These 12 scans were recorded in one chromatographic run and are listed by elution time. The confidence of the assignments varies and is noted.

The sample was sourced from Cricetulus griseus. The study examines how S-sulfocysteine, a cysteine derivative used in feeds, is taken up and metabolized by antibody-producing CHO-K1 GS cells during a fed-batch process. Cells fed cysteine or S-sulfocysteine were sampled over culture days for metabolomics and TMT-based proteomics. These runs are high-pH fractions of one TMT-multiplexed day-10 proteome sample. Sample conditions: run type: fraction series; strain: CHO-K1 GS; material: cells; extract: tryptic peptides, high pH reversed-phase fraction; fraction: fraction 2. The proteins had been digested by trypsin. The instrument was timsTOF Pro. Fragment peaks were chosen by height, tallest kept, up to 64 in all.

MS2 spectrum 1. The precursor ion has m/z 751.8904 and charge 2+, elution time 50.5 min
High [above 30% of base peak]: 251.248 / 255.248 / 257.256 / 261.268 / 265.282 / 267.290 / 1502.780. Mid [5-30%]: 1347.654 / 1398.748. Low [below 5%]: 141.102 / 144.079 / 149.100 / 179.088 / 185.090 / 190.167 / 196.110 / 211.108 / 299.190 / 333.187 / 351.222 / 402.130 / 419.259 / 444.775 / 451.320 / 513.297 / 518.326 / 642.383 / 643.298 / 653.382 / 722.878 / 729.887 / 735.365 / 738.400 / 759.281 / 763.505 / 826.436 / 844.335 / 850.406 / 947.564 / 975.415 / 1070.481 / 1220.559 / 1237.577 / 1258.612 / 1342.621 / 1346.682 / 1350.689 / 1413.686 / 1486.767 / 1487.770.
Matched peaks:
  451.320 y1 +K(+304.21)
  653.382 y3 +SD
  419.259 b1 +(+304.21)-N
  518.326 b2 +V
  850.406 b5 +C(+57.02)GD
  1502.780 prec
Putative IDs:
* (+304.21)-NVC(+57.02)GDSDK(+304.21): good
Calculated monoisotopic mass: 1501.7692 Da
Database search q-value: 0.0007
Precursor neutral mass: 1501.766 Da
Order taken from the database: C3-D5, S6-D7

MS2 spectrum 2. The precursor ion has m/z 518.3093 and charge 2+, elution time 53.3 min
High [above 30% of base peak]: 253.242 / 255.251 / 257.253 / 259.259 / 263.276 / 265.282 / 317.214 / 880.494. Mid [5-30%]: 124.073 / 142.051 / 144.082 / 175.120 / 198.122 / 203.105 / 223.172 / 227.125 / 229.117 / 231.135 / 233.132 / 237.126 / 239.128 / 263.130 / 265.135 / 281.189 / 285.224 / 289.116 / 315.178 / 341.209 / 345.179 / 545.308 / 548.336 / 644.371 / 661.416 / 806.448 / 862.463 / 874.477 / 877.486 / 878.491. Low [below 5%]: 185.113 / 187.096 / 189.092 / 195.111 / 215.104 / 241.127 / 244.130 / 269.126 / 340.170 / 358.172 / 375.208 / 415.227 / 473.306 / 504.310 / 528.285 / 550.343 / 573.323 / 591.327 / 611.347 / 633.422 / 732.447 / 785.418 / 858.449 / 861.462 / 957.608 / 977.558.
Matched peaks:
  175.120 y1 +R
  545.308 y5
  644.371 y6 +V
  548.336 b3 +(+304.21)-SVG
  661.416 b4 +L
  732.447 b5 +A
  358.172 y3-17
  528.285 y5-17
  473.306 b2-18
  633.422 a4
Putative IDs:
* (+304.21)-SVGLAER: good
Calculated monoisotopic mass: 1034.6045 Da
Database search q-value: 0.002
Protein's organism: Cricetulus griseus
Precursor neutral mass: 1034.604 Da
Order taken from the database: none

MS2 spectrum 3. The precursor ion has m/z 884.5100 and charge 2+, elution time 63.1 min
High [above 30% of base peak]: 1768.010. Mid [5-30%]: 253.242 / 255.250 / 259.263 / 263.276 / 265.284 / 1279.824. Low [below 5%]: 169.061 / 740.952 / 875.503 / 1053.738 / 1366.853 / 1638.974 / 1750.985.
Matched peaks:
  1053.738 y4
  1279.824 y6 +PE
  1366.853 y7 +S
  740.952 y8^2+ +N
  1638.974 y10 +GT
  169.061 b2-18
  875.503 prec-18^2+
  1768.010 prec
Putative IDs:
* (+42.01)-SGTNSPEAVK(+304.21)K(+304.21): good
Calculated monoisotopic mass: 1767.0024 Da
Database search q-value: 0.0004
Precursor neutral mass: 1767.005 Da
Order taken from the database: G2-T3, P6-E7, A8-K11

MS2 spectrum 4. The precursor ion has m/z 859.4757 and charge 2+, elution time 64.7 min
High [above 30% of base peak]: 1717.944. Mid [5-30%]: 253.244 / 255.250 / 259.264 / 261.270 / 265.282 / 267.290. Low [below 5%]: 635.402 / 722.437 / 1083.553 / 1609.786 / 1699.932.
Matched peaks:
  635.402 y3 +PSK(+304.21)
  722.437 y4 +S
  1083.553 b8
  1717.944 prec
Putative IDs:
* (+304.21)-TSSLSESSPSK(+304.21): tentative
Precursor neutral mass: 1716.937 Da

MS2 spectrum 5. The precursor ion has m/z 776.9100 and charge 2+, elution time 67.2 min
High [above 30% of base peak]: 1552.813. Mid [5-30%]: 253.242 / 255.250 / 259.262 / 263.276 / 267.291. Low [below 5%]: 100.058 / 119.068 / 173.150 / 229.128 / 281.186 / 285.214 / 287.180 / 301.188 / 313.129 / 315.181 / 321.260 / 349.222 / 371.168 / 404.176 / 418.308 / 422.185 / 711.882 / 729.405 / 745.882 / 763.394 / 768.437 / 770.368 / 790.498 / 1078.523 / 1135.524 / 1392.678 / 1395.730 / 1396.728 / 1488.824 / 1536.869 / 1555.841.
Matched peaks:
  422.185 y3 +C(+57.02)SR
  1135.524 y11
  404.176 y3-18
  1552.813 prec
Putative IDs:
* (+304.21)-IGTGGQVVDC(+57.02)SR: tentative
Precursor neutral mass: 1551.805 Da

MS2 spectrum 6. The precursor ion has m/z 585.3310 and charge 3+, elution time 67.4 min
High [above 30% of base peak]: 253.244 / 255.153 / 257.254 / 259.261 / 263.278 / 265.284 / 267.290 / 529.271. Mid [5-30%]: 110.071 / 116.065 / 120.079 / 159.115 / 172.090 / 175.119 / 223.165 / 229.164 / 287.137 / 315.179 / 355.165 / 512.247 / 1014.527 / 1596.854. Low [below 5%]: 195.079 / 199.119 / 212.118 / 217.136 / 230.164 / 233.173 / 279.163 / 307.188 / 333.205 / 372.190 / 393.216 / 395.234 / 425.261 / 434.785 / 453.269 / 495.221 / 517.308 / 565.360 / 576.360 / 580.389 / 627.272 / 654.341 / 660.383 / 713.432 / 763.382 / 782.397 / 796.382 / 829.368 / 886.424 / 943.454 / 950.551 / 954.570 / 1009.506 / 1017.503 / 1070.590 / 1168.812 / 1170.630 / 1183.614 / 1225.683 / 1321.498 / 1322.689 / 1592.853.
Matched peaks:
  175.119 y1 +R
  529.271 y4 +PQE
  886.424 y7 +LED
  434.785 b2^2+ +(+304.21)-K(+304.21)M
  287.137 y2-17
  512.247 y4-17
  627.272 y5-17
Putative IDs:
* (+304.21)-K(+304.21)MLEDPQER: good
Calculated monoisotopic mass: 1752.9690 Da
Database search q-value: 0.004
Protein's organism: Cricetulus griseus
Precursor neutral mass: 1752.971 Da
Order taken from the database: K1-M2, L3-D5, P6-E8

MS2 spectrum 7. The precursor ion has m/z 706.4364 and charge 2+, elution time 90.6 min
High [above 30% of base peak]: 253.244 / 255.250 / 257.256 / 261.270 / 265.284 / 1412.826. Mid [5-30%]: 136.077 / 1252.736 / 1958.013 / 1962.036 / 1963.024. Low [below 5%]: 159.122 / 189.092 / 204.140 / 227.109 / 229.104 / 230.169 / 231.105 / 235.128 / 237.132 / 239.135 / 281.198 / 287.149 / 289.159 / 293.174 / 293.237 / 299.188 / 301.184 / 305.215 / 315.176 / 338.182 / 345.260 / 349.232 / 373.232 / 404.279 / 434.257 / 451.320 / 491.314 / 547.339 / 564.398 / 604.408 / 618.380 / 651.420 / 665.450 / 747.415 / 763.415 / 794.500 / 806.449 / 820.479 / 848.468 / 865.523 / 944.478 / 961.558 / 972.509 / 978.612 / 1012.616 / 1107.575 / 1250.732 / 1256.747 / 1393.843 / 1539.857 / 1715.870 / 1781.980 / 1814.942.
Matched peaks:
  451.320 y1 +K(+304.21)
  564.398 y2 +I
  665.450 y3 +T
  794.500 y4 +E
  865.523 y5 +A
  978.612 y6 +L
  434.257 b1 +(+304.21)-E
  547.339 b2 +L
  618.380 b3 +A
  747.415 b4 +E
  848.468 b5 +T
  961.558 b6 +I
  305.215 whole tag
Putative IDs:
* (+304.21)-ELAETIK(+304.21): good
Calculated monoisotopic mass: 1410.8579 Da
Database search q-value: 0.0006
Precursor neutral mass: 1410.858 Da
Order taken from the database: none
Probable second peptide in the scan: (+304.21)-VSISEGDDK(+304.21)IEYR (3+, m/z 707.05): y2 338.182, b2 491.314, y5 1012.616, b9 1539.857, y12 1715.870, b11 1781.980

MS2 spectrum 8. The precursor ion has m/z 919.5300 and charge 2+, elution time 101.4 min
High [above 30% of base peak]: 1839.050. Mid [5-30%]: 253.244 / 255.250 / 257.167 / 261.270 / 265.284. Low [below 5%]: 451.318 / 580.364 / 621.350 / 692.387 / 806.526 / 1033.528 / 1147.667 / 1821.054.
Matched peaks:
  451.318 y1 +K(+304.21)
  580.364 y2 +E
  806.526 y4 +LL
  621.350 b4
  692.387 b5 +A
Putative IDs:
* (+304.21)-TGSAAPQDLLEK(+304.21): good
Calculated monoisotopic mass: 1837.0442 Da
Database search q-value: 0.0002
Precursor neutral mass: 1837.045 Da
Order taken from the database: T1-A4, P6-D8

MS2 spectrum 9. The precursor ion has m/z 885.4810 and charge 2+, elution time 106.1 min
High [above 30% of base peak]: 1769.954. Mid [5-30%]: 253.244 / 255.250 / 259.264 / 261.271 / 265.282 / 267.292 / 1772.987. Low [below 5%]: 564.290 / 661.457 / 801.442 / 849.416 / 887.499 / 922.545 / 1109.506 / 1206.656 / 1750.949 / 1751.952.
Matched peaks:
  661.457 y3 +PLK(+304.21)
  1206.656 y8
  564.290 b3 +(+304.21)-SGD
  849.416 b6 +LGD
  1109.506 b8 +ME
  1769.954 prec
Putative IDs:
* (+304.21)-SGDLGDMEPLK(+304.21): good
Calculated monoisotopic mass: 1768.9526 Da
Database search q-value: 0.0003
Protein's organism: Cricetulus griseus
Precursor neutral mass: 1768.947 Da
Order taken from the database: S1-D3, L4-D6, M7-E8, P9-K11

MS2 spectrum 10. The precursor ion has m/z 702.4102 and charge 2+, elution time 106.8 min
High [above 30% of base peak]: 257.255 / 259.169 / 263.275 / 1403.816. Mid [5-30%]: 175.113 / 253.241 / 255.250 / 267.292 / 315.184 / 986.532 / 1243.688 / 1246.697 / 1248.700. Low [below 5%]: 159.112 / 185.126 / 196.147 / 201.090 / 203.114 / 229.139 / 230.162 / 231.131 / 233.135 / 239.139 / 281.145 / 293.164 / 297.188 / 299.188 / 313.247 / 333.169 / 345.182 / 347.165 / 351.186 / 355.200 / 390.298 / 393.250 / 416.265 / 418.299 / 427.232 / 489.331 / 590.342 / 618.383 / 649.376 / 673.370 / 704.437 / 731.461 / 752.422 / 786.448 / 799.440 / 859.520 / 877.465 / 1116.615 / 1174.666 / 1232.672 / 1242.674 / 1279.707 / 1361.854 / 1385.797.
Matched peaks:
  416.265 y3 +QLR
  673.370 y5 +QE
  786.448 y6 +L
  986.532 y8 +AE
  418.299 b1 +(+304.21)-L
  489.331 b2 +A
  618.383 b3 +E
  731.461 b4 +L
  859.520 b5 +Q
  1116.615 b7 +EQ
  390.298 a1
  1403.816 prec
Putative IDs:
* (+304.21)-LAELQEQLR: good
Calculated monoisotopic mass: 1402.8105 Da
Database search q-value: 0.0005
Precursor neutral mass: 1402.806 Da
Order taken from the database: L8-R9

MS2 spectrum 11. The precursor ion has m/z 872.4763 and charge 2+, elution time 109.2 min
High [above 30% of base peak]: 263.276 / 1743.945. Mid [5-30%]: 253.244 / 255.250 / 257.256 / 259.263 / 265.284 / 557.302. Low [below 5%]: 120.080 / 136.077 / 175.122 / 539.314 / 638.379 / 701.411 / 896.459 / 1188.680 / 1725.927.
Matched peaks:
  701.411 y3 +SYK(+304.21)
  539.314 b2 +(+304.21)-AY
  638.379 b3 +V
  896.459 b5 +EE
  1743.945 prec
  120.080 immonium F
  136.077 immonium Y
Putative IDs:
* (+304.21)-AYVEEFSYK(+304.21): good
Calculated monoisotopic mass: 1742.9376 Da
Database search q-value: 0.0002
Precursor neutral mass: 1742.938 Da
Order taken from the database: A1-Y2, S7-K9

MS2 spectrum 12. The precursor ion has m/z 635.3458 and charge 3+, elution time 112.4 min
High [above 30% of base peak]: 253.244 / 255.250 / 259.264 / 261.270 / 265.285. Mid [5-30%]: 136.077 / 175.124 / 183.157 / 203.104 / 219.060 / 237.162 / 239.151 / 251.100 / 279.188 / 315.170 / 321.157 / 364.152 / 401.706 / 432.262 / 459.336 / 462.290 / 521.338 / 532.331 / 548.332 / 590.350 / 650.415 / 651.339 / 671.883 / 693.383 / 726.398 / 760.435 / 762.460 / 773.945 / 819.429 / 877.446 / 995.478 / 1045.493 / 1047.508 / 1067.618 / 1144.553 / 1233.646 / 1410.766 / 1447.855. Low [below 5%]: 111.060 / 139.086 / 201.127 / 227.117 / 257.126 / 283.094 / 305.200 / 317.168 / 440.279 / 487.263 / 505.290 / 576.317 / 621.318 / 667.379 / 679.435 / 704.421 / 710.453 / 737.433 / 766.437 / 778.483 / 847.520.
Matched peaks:
  1045.493 y8
  1144.553 y9 +V
  532.331 b2 +(+304.21)-QV
Putative IDs:
* (+304.21)-QVIDVLETDQHFR: tentative
Precursor neutral mass: 1903.016 Da